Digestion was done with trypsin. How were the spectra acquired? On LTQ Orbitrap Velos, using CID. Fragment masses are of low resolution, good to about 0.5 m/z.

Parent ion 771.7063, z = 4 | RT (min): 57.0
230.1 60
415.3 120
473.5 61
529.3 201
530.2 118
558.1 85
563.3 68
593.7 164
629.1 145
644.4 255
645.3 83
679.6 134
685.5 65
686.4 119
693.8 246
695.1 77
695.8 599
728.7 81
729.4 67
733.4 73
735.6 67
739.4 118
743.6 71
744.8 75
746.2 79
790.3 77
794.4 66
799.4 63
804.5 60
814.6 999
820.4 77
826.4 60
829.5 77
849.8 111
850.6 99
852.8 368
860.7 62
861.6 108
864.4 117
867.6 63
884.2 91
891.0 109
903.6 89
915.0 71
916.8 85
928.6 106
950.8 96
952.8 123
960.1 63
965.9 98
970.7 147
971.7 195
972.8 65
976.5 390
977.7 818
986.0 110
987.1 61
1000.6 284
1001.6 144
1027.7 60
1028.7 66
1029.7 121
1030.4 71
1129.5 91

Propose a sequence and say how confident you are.
[+229.1629]-AIDDK[+229.1629]IAAEAGNVK[+229.1629]PLTTTAIQR
Probability correct: 99%
Not ruled out: none found

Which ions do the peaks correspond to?
b3 529.3 | b6++ 558.1 | b7++ 593.7 | b8++ 629.1 | b4 644.4 | b4 M+1 645.3 | y10++ 679.6 | b9++ 693.8 | b14+++ 695.8 | y7 790.3 | y13++ or b12++ 814.6 | y20+++ 852.8 | b13++ 864.4 | y21+++ 891.0 | y8 903.6 | y17-H2O++ 976.5 | y17++ 986.0 | y9 1000.6

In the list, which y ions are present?
y7, y8, y9, y10, y17, y20 and y21.

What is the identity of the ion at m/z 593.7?
For m/z 593.7, the assignment is b7++: the first 7 residues (AIDDKIA), charge 2+.

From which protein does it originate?
ABC transporter domain-containing protein (PECAL_6P13960, A0A8J2X444), residues 599 to 621; the same sequence is also encoded elsewhere (other genes: 2).

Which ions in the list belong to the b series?
b3, b4, b6, b7, b8, b9, b13 and b14.